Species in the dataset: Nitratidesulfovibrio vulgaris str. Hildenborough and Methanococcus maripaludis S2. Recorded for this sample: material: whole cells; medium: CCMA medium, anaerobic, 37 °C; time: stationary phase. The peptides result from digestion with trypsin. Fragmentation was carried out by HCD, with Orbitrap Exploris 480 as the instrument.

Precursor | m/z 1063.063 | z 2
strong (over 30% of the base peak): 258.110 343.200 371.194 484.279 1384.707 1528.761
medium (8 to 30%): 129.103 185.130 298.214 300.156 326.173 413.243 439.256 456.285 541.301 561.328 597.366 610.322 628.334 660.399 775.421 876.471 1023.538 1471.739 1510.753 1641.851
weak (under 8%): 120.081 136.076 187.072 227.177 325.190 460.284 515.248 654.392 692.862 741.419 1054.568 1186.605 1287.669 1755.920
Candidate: ADALILGSPTYFTDVTAELK (confidence 0.99)
Modified residues: none
Molecular formula: C97H153N21O32
Intensity explained: 89%
Bond coverage: 15 of 19
Organism: Nitratidesulfovibrio vulgaris
Precursor neutral mass: 2124.111 Da
Assignments: {"b4": 371.194, "y12": 1384.707, "b5": 484.279, "b3": 258.110, "y14": 1528.761, "a4": 343.200, "y15": 1641.851, "a5": 456.285, "internal DAL": 300.156, "internal DALI": 413.243, "y13": 1471.739, "y5": 561.328, "y1-H2O": 129.103, "y9": 1023.538, "y8": 876.471, "b6": 597.366, "internal ALI": 298.214, "y6": 660.399, "y14-H2O": 1510.753, "y7": 775.421, "internal AL": 185.130, "internal LI": 227.177, "y10": 1186.605, "b8": 741.419, "b7": 654.392, "y11": 1287.669, "y12^2": 692.862, "immonium Y": 136.076, "immonium F": 120.081, "b2": 187.072, "y4": 460.284}